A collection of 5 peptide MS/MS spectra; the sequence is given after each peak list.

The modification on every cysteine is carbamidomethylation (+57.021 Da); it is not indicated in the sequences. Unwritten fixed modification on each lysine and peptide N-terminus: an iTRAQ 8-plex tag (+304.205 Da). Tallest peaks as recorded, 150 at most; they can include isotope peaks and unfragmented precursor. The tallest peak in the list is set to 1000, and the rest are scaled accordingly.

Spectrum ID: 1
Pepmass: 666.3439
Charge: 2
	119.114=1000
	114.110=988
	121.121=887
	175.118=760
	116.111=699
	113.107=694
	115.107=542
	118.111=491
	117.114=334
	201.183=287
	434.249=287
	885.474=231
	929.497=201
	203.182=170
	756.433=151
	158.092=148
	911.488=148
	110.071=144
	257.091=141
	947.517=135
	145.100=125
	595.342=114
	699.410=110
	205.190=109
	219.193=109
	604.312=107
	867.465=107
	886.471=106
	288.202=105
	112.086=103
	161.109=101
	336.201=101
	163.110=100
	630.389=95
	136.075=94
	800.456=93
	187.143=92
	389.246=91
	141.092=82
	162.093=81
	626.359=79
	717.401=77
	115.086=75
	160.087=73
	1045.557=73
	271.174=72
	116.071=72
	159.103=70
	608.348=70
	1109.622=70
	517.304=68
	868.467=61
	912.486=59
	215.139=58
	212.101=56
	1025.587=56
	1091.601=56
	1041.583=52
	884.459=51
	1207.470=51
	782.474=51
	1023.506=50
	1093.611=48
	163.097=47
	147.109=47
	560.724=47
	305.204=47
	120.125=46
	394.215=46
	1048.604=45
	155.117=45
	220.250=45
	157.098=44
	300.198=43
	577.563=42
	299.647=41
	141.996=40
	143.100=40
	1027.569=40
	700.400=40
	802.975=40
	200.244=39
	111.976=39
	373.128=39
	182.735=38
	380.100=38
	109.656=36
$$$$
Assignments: 175.118 y(1)+, 288.202 y(2)+, 389.246 y(3)+, 517.304 y(4)+, 630.389 y(5)+, 434.249 b(1)+, 158.092 y(1)-NH3+, 271.174 y(2)-NH3+, 699.410 y(6)-H3PO4+, 800.456 y(7)-H3PO4+, 604.312 b(3)-H3PO4+, 717.401 b(4)-H3PO4+, 112.086 imm. R-NH3, 113.107 tag reporter, 114.110 tag reporter, 115.107 tag reporter, 116.111 tag reporter, 117.114 tag reporter, 118.111 tag reporter, 119.114 tag reporter, 121.121 tag reporter
Peptide candidates:
  ETS(ph)LQTIR [almost certain]

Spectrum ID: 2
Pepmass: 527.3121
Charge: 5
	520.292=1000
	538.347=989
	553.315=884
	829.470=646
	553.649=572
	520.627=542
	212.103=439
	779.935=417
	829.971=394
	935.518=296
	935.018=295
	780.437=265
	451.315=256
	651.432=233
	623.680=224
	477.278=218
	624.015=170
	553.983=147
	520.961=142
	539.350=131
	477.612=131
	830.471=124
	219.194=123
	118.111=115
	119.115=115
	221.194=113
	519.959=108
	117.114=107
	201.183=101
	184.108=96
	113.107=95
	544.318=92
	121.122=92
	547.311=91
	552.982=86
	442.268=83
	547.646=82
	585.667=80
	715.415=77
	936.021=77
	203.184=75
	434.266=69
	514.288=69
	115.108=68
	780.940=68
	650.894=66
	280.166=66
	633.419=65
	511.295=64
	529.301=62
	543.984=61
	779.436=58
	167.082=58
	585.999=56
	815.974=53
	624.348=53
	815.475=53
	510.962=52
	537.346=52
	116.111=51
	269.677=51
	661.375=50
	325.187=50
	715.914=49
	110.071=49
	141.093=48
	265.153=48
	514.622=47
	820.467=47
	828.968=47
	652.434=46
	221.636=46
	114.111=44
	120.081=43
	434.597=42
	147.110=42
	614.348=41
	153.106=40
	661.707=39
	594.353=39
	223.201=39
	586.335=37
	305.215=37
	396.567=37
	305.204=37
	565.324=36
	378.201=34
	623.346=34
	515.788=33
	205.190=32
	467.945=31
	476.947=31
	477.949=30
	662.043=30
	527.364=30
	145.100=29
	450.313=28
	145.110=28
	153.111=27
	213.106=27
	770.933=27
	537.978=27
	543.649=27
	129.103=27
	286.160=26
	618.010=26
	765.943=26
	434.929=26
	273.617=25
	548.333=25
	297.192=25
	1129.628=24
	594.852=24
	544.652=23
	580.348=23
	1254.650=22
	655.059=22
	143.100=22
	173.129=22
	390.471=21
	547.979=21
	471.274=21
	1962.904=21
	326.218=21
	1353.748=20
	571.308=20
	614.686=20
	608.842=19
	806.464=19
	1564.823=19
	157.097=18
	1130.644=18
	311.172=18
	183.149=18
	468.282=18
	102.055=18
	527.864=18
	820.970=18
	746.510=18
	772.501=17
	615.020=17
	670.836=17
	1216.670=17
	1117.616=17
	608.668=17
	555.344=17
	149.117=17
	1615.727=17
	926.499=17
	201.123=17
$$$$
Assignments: 451.315 y(1)+, 538.347 y(2)+, 269.677 y(2)++, 651.432 y(3)+, 326.218 y(3)++, 442.268 b(1)+, 221.636 b(1)++, 529.301 b(2)+, 265.153 b(2)++, 378.201 b(4)++, 594.353 b(5)++, 396.567 b(5)+++, 650.894 b(6)++, 434.266 b(6)+++, 715.415 b(7)++, 477.278 b(7)+++, 779.935 b(8)++, 520.292 b(8)+++, 829.470 b(9)++, 553.315 b(9)+++, 585.667 b(10)+++, 935.018 b(11)++, 623.680 b(11)+++, 661.375 b(12)+++, 633.419 y(3)-H2O+, 746.510 y(4)-H2O+, 511.295 b(2)-H2O+, 770.933 b(8)-H2O++, 820.467 b(9)-H2O++, 926.499 b(11)-NH3++, 173.129 int(LS-CO), 184.108 int(PN-CO), 201.123 int(LS), 212.103 int(PN), 311.172 int(VPN), 325.187 int(PNI), 102.055 imm. E, 110.071 imm. H, 305.215 whole tag, 113.107 tag reporter, 114.111 tag reporter, 115.108 tag reporter, 116.111 tag reporter, 117.114 tag reporter, 118.111 tag reporter, 119.115 tag reporter, 121.122 tag reporter, 213.106 int(PN) isotope, 434.597 b(6)+++ isotope, 434.929 b(6)+++ 2nd isotope, 477.612 b(7)+++ isotope, 477.949 b(7)+++ 2nd isotope, 520.627 b(8)+++ isotope, 520.961 b(8)+++ 2nd isotope, 539.350 y(2)+ isotope, 553.649 b(9)+++ isotope, 553.983 b(9)+++ 2nd isotope, 585.999 b(10)+++ isotope, 586.335 b(10)+++ 2nd isotope, 594.852 b(5)++ isotope, 624.015 b(11)+++ isotope, 624.348 b(11)+++ 2nd isotope, 652.434 y(3)+ isotope, 661.707 b(12)+++ isotope, 662.043 b(12)+++ 2nd isotope, 715.914 b(7)++ isotope, 780.437 b(8)++ isotope, 780.940 b(8)++ 2nd isotope, 820.970 b(9)-H2O++ isotope, 829.971 b(9)++ isotope, 830.471 b(9)++ 2nd isotope, 935.518 b(11)++ isotope, 936.021 b(11)++ 2nd isotope
Peptide candidates:
  HSPEKLEEVPNILSK [almost certain]

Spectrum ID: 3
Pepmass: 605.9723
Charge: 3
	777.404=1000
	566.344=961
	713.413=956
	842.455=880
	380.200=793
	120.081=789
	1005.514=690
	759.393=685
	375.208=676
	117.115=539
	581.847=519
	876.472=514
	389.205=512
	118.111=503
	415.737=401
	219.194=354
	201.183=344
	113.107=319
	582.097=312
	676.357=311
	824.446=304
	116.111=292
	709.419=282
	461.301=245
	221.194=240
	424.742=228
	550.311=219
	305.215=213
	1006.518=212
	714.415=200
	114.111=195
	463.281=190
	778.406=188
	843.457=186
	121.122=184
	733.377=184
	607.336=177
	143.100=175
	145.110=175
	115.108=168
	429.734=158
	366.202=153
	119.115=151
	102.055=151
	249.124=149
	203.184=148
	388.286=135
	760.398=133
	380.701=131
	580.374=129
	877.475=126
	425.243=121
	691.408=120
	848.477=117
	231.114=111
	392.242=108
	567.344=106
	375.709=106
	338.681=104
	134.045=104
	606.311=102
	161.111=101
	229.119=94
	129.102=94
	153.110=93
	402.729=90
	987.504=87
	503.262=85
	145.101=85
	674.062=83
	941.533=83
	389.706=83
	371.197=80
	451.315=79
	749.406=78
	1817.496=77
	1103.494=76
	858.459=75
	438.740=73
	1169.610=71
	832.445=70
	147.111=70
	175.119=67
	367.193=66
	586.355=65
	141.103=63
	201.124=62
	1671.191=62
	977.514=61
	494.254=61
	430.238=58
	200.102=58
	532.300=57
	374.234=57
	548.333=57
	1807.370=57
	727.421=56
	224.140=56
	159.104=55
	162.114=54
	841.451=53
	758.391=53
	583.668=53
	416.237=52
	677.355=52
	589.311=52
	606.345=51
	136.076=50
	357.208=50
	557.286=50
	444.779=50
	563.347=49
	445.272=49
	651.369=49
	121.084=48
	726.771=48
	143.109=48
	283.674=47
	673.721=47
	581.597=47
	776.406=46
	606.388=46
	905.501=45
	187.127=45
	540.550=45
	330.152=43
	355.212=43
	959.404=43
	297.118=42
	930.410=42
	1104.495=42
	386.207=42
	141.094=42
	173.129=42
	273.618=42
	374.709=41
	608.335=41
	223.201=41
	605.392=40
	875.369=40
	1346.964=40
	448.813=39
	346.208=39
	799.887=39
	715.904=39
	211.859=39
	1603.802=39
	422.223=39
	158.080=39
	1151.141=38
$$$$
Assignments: 134.045 y(1)+, 566.344 y(2)+, 283.674 y(2)++, 713.413 y(3)+, 357.208 y(3)++, 842.455 y(4)+, 941.533 y(5)+, 392.242 b(1)+, 463.281 b(2)+, 550.311 b(3)+, 875.369 b(6)+, 1103.494 b(8)+, 548.333 y(2)-H2O+, 824.446 y(4)-H2O+, 445.272 b(2)-H2O+, 532.300 b(3)-H2O+, 676.357 b(5)-H3PO4+, 777.404 b(6)-H3PO4+, 876.472 b(7)-H3PO4+, 1005.514 b(8)-H3PO4+, 691.408 int(EFK-H2O), 709.419 int(EFK), 102.055 imm. E, 305.215 whole tag, 113.107 tag reporter, 114.111 tag reporter, 115.108 tag reporter, 116.111 tag reporter, 117.115 tag reporter, 118.111 tag reporter, 119.115 tag reporter, 121.122 tag reporter, 567.344 y(2)+ isotope, 677.355 b(5)-H3PO4+ isotope, 714.415 y(3)+ isotope, 778.406 b(6)-H3PO4+ isotope, 843.457 y(4)+ isotope, 877.475 b(7)-H3PO4+ isotope, 1006.518 b(8)-H3PO4+ isotope, 1104.495 b(8)+ isotope
Peptide candidates:
  SASGS(ph)TVEFKD [highly likely]

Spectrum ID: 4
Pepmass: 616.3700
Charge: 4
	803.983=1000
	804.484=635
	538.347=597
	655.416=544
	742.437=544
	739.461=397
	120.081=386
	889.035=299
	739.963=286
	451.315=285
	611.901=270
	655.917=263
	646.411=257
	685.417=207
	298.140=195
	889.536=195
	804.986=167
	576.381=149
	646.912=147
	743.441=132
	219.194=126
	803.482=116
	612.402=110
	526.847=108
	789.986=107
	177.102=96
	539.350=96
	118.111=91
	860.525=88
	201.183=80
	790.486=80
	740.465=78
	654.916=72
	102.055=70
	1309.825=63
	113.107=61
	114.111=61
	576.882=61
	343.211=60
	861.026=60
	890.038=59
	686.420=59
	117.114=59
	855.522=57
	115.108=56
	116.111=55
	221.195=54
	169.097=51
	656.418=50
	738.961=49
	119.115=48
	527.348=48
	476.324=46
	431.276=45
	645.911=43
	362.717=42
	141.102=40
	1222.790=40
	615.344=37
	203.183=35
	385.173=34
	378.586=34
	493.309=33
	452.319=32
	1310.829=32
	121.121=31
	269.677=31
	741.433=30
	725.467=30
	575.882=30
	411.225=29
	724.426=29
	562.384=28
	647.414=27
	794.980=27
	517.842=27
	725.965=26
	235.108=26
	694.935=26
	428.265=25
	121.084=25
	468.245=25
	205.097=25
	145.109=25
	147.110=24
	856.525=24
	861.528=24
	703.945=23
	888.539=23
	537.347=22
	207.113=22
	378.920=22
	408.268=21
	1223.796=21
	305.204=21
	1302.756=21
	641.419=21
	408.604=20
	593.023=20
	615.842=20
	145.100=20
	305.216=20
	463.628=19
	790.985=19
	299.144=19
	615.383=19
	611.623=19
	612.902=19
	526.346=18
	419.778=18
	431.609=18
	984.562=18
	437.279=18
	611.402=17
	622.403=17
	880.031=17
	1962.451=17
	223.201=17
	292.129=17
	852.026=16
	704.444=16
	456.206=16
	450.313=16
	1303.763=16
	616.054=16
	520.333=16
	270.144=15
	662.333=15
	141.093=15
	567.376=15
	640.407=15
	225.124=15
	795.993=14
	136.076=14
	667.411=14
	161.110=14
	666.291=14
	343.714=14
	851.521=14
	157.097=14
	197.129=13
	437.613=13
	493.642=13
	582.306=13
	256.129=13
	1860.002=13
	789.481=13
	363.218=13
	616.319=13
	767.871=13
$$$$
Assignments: 451.315 y(1)+, 538.347 y(2)+, 269.677 y(2)++, 685.417 y(3)+, 343.211 y(3)++, 742.437 y(4)+, 855.522 y(5)+, 428.265 y(5)++, 984.562 y(6)+, 419.778 b(2)++, 476.324 b(3)++, 526.847 b(4)++, 576.381 b(5)++, 1222.790 b(6)+, 611.901 b(6)++, 1309.825 b(7)+, 655.416 b(7)++, 703.945 b(8)++, 739.461 b(9)++, 803.983 b(10)++, 860.525 b(11)++, 889.035 b(12)++, 520.333 y(2)-H2O+, 667.411 y(3)-H2O+, 724.426 y(4)-H2O+, 362.717 y(4)-H2O++, 517.842 b(4)-H2O++, 567.376 b(5)-H2O++, 646.411 b(7)-H2O++, 694.935 b(8)-H2O++, 794.980 b(10)-H2O++, 851.521 b(11)-H2O++, 880.031 b(12)-H2O++, 611.623 p-H2O++++, 141.102 int(PA-CO), 169.097 int(PA), 177.102 int(GF-CO), 205.097 int(GF), 207.113 int(FS-CO), 235.108 int(FS), 256.129 int(ASP), 292.129 int(GFS), 298.140 int(PAE), 385.173 int(SPAE), 411.225 int(PAEL), 468.245 int(PAELG), 102.055 imm. E, 305.216 whole tag, 113.107 tag reporter, 114.111 tag reporter, 115.108 tag reporter, 116.111 tag reporter, 117.114 tag reporter, 118.111 tag reporter, 119.115 tag reporter, 121.121 tag reporter, 299.144 int(PAE) isotope, 343.714 y(3)++ isotope, 363.218 y(4)-H2O++ isotope, 452.319 y(1)+ isotope, 527.348 b(4)++ isotope, 539.350 y(2)+ isotope, 576.882 b(5)++ isotope, 612.402 b(6)++ isotope, 612.902 b(6)++ 2nd isotope, 646.912 b(7)-H2O++ isotope, 647.414 b(7)-H2O++ 2nd isotope, 655.917 b(7)++ isotope, 656.418 b(7)++ 2nd isotope, 686.420 y(3)+ isotope, 704.444 b(8)++ isotope, 739.963 b(9)++ isotope, 740.465 b(9)++ 2nd isotope, 743.441 y(4)+ isotope, 804.484 b(10)++ isotope, 804.986 b(10)++ 2nd isotope, 852.026 b(11)-H2O++ isotope, 856.525 y(5)+ isotope, 861.026 b(11)++ isotope, 861.528 b(11)++ 2nd isotope, 889.536 b(12)++ isotope, 890.038 b(12)++ 2nd isotope, 1223.796 b(6)+ isotope, 1310.829 b(7)+ isotope
Peptide candidates:
  TKLTVASPAELGFSK with an M+1 precursor [almost certain]

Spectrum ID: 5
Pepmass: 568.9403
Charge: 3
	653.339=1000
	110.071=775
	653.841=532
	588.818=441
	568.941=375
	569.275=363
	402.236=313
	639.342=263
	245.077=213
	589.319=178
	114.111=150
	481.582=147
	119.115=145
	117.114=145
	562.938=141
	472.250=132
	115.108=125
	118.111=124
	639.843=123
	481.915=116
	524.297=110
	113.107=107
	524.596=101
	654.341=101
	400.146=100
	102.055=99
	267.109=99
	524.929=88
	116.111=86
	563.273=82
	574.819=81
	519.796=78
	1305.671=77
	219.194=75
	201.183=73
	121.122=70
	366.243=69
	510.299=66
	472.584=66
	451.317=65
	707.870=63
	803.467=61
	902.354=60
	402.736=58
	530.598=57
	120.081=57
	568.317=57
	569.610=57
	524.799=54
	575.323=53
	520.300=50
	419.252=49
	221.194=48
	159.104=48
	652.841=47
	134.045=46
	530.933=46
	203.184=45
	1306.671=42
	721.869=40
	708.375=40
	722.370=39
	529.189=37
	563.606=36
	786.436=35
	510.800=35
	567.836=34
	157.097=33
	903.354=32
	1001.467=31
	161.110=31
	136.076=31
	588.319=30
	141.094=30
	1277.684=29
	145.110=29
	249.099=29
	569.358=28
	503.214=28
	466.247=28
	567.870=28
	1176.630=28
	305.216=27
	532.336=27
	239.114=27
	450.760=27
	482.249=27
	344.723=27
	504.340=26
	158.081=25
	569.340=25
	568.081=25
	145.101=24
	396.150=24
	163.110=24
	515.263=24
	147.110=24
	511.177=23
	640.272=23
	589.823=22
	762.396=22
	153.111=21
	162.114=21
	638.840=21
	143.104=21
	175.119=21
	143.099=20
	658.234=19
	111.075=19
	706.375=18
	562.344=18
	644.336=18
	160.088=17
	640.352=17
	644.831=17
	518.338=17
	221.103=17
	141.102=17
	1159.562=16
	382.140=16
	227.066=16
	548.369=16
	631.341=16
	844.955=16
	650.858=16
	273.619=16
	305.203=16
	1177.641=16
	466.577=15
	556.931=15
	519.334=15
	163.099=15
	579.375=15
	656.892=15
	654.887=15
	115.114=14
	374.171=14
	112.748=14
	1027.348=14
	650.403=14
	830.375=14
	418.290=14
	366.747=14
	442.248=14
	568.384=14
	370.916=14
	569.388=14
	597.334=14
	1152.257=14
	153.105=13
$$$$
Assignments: 134.045 y(1)+, 400.146 y(3)+, 529.189 y(4)+, 658.234 y(5)+, 902.354 y(7)+, 419.252 b(1)+, 532.336 b(2)+, 344.723 b(3)++, 803.467 b(4)+, 402.236 b(4)++, 450.760 b(5)++, 524.297 b(6)++, 1176.630 b(7)+, 588.818 b(7)++, 1305.671 b(8)+, 653.339 b(8)++, 721.869 b(9)++, 245.077 y(2)-H2O+, 382.140 y(3)-H2O+, 511.177 y(4)-H2O+, 786.436 b(4)-NH3+, 442.248 b(5)-NH3++, 644.336 b(8)-H2O++, 504.340 a(2)+, 1277.684 a(8)+, 562.938 p-H2O+++, 568.941 p+++, 239.114 int(EH-CO), 249.099 int(EH-H2O), 267.109 int(EH), 374.171 int(PFE), 396.150 int(EEH), 503.214 int(PFEE), 640.272 int(PFEEH), 102.055 imm. E, 110.071 imm. H, 305.216 whole tag, 113.107 tag reporter, 114.111 tag reporter, 115.108 tag reporter, 115.114 tag reporter, 116.111 tag reporter, 117.114 tag reporter, 118.111 tag reporter, 119.115 tag reporter, 121.122 tag reporter, 111.075 imm. H isotope, 402.736 b(4)++ isotope, 524.799 b(6)++ isotope, 563.273 p-H2O+++ isotope, 563.606 p-H2O+++ 2nd isotope, 569.275 p+++ isotope, 589.319 b(7)++ isotope, 589.823 b(7)++ 2nd isotope, 644.831 b(8)-H2O++ isotope, 653.841 b(8)++ isotope, 654.341 b(8)++ 2nd isotope, 722.370 b(9)++ isotope, 903.354 y(7)+ isotope, 1177.641 b(7)+ isotope, 1306.671 b(8)+ isotope
Peptide candidates:
  NLRDPFEEHED [almost certain]

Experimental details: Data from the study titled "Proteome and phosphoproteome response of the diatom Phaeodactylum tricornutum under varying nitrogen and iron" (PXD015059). Species: Phaeodactylum tricornutum. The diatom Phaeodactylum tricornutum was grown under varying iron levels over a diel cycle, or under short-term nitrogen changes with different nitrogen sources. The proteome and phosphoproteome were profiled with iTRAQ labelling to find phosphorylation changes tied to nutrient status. The spectra were recorded on LTQ Orbitrap Velos.